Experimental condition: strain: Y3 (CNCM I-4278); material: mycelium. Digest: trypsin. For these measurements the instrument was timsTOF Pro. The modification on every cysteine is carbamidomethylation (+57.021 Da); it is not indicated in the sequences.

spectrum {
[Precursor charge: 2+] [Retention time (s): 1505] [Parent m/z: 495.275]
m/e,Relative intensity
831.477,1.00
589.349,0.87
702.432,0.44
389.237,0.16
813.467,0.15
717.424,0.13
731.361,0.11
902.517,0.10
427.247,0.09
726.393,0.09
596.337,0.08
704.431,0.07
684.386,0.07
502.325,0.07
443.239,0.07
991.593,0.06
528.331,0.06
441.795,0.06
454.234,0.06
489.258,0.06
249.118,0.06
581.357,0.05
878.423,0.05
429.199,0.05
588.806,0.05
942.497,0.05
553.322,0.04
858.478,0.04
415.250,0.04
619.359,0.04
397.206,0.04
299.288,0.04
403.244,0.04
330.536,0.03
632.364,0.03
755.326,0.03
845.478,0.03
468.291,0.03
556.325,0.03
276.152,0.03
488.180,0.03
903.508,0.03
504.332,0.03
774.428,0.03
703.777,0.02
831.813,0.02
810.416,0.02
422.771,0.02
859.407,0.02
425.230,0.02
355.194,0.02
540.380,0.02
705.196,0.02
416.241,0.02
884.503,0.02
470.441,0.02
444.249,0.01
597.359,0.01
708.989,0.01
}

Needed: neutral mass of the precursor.
988.535 Da [(m/z − 1.00728) × 2].

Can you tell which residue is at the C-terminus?
Residue: lysine (K).

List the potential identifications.
* SAELSLLEK, probability 99%

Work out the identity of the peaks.
831.477 → y7
589.349 → y5
702.432 → y6
389.237 → y3
813.467 → y7-H2O
902.517 → y8
502.325 → y4
443.239 → y8-NH3++
276.152 → y2
416.241 → y7++
884.503 → y8-H2O

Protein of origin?
Breast carcinoma amplified sequence 2 (PDIGIT_LOCUS15730, A0A9W4UWK5), residues 127 to 135.

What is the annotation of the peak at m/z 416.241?
At m/z 416.241: y7++, corresponding to the last 7 residues (ELSLLEK), charge 2+.

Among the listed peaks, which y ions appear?
y2, y3, y4, y5, y6, y7 and y8.

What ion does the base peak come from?
mz=831.477; ion=y7; description=the last 7 residues (ELSLLEK), charge 1+